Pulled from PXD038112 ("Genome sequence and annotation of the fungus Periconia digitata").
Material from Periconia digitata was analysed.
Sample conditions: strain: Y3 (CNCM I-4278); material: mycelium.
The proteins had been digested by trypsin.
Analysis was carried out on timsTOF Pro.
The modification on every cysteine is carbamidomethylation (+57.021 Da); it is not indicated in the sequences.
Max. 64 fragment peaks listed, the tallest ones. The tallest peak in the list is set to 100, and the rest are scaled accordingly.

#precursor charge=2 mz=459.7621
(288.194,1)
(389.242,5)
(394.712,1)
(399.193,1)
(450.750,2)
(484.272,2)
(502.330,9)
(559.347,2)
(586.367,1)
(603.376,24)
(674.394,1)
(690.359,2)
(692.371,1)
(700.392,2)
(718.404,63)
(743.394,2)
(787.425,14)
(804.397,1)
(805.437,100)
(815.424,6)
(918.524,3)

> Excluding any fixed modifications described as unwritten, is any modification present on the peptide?
The answer is no.

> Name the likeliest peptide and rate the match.
LSDTLTLR
ID confidence: firm

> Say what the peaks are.
394.712 is y7-NH3++; 399.193 is b4-H2O; 502.330 is y4; 586.367 is y5-NH3; 603.376 is y5; 700.392 is y6-H2O; 718.404 is y6; 787.425 is y7-H2O; 805.437 is y7; 918.524 is precursor